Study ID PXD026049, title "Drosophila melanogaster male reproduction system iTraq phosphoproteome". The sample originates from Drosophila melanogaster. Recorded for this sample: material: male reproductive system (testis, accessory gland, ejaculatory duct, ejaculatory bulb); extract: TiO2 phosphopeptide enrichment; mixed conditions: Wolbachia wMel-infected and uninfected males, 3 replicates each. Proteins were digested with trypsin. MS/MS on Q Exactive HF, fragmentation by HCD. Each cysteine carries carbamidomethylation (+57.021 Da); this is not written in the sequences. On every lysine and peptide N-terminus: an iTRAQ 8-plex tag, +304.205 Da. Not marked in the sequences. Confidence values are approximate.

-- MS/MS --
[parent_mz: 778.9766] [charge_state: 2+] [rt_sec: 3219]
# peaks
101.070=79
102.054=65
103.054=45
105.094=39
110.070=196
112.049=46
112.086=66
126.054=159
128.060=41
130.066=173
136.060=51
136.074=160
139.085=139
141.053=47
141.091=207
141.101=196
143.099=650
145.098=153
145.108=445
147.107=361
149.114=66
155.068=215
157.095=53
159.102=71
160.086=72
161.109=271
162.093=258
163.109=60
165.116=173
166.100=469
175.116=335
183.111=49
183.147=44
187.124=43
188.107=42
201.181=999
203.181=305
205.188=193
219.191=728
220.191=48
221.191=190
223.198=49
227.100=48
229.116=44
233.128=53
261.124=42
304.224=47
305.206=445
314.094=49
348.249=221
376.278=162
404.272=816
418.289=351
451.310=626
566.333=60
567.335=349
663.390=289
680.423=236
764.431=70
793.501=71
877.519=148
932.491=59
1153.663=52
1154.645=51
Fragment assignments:
ion	m/z
b1+	404.27
y1+	451.31
b2+	567.34
y3+	663.39
b3+	680.42
a1+	376.28
Imm-Y	136.07
y5+	877.52
b4+	793.50
y4+	764.43
y2+	566.33
y7+	1153.66
Leading candidate: VYILTPDK, 0.99
Molecular formula: C59[13C]14H121N15[15N]2O19; Calculated mass: 1555.9435 Da; Error: -3.1 ppm; Share of listed intensity explained: 25%; Measured neutral mass: 1555.939 Da; Order not shown by the fragments: none